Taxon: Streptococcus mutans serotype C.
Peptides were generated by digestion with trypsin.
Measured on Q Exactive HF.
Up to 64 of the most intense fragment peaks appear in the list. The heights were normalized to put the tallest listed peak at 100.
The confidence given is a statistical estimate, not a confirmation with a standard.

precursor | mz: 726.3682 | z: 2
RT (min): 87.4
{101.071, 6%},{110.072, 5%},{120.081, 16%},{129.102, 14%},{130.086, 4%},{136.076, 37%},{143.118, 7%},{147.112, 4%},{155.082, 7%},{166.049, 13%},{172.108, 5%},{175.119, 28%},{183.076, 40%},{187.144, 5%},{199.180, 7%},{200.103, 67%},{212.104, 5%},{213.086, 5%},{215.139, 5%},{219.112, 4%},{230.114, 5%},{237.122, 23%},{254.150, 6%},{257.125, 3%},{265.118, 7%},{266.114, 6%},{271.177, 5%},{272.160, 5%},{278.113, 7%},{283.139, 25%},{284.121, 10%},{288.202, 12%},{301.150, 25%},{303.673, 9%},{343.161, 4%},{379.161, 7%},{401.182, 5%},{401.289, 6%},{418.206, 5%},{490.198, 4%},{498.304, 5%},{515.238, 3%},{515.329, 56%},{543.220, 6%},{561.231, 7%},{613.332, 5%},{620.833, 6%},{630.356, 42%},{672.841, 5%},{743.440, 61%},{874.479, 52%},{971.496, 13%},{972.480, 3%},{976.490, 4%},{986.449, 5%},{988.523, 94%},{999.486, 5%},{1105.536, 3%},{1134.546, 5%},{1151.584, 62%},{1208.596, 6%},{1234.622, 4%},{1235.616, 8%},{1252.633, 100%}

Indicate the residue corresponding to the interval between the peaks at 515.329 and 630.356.
With a residue mass of 115.027, aspartate (D) matches the gap of 115.027.

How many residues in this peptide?
Its length is 12 residues.

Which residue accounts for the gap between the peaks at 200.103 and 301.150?
Taking the difference yields 101.047, in agreement with threonine (T), residue mass 101.048.

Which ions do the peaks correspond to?
imm(Q) = 101.071, imm(Y) = 136.076, a2 = 172.108, y1 = 175.119, b2-NH3 = 183.076, b2 = 200.103, int(QT-H2O) = 212.104, int(QT) = 230.114, int(TY-CO) = 237.122, int(TY) = 265.118, y2-NH3 = 271.177, int(YN) = 278.113, b3-H2O = 283.139, b3-NH3 = 284.121, y2 = 288.202, b3 = 301.150, int(LDN) = 343.161, int(TYN) = 379.161, y3 = 401.289, y4-NH3 = 498.304, y4 = 515.329, b5-NH3 = 561.231, y5-NH3 = 613.332, y5 = 630.356, y6 = 743.440, y7 = 874.479, y8-NH3 = 971.496, y8 = 988.523, y9 = 1151.584, y10-H2O = 1234.622, y10-NH3 = 1235.616, y10 = 1252.633

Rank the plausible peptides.
AQTYNMLDNILR 99%

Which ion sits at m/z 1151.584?
m/z 1151.584: y9, the last 9 residues (YNMLDNILR), charge 1+.